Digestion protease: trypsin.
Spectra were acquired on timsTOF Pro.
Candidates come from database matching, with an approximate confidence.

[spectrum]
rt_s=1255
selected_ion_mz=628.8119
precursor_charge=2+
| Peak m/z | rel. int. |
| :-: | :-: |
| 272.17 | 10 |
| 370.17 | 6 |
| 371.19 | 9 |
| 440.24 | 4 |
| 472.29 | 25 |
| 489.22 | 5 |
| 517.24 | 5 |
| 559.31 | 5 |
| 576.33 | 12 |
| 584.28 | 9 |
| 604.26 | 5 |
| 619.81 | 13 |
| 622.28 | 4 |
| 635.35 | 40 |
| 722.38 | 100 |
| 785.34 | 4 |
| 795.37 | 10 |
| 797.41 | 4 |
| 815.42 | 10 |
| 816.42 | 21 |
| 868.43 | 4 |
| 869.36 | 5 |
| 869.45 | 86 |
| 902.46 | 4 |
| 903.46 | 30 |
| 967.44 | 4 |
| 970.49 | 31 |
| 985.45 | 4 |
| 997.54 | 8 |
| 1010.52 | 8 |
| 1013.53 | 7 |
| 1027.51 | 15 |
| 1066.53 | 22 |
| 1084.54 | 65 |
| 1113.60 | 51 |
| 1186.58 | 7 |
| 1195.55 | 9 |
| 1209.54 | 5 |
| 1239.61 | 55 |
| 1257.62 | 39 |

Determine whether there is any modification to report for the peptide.
No, there is none to report.

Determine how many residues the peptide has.
The peptide has 12 residues.

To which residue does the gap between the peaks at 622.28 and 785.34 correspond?
The spacing comes out at 163.06. That corresponds to tyrosine (Y), residue mass 163.06.

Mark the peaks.
y2 at 272.17, y4 at 472.29, y5 at 635.35, y6 at 722.38, y7 at 869.45, y8 at 970.49, y9 at 1027.51, y10 at 1084.54, b7 at 622.28, b8 at 785.34, b10 at 985.45, y10-18 at 1066.53, b5-18 at 370.17, b6-18 at 517.24, b10-18 at 967.44, precursor-18(2+) at 619.81

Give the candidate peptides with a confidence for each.
- ATGGTFSYTVPR	0.99

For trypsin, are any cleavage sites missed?
No missed cleavages.

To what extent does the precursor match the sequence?
Error in ppm: -8.3 (calculated m/z 628.8171).

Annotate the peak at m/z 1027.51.
mz=1027.51; ion=y9; description=the last 9 residues (GTFSYTVPR), charge 1+

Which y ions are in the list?
y2, y4, y5, y6, y7, y8, y9 and y10.